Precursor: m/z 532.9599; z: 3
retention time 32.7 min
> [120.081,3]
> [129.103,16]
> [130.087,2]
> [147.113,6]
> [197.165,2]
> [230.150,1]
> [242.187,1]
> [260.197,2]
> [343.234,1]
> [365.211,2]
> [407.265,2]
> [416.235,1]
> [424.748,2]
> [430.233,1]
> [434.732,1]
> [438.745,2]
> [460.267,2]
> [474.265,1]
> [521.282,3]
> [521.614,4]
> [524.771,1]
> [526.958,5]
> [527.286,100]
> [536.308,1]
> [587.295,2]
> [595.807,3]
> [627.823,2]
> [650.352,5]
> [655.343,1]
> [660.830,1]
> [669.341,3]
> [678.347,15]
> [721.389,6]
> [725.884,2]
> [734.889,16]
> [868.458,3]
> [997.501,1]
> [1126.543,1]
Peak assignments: 147.113 is y1 +K | 260.197 is y2 +L | 407.265 is y3 +F | 536.308 is y4 +E | 650.352 is y5 +N | 721.389 is y6 +A | 868.458 is y7 +F | 434.732 is y7++ | 997.501 is y8 +E | 1126.543 is y9 +E | 627.823 is y10++ +K | 678.347 is y11++ +T | 734.889 is y12++ +I | 242.187 is b2 +KI | 343.234 is b3 +T | 365.211 is b6++ +KEE | 438.745 is b7++ +F | 474.265 is b8++ +A | 595.807 is b10++ +NE | 669.341 is b11++ +F | 725.884 is b12++ +L | 129.103 is y1-H2O | 130.087 is y1-NH3 | 430.233 is b7-NH3++ | 587.295 is b10-NH3++ | 660.830 is b11-NH3++ | 526.958 is parent-H2O+++ | 527.286 is parent-NH3+++ | 230.150 is internal TK | 120.081 is Imm-F
Top hit: KITKEEFANEFLK (prob. 0.99)
Formula: C74H117N17O22
Matched intensity: 93%
Neutral mass: 1595.858 Da
Stretches of unproven order: none

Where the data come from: The sample: run type: standard. The peptide ions were fragmented by HCD. The sample consists of synthetic peptides.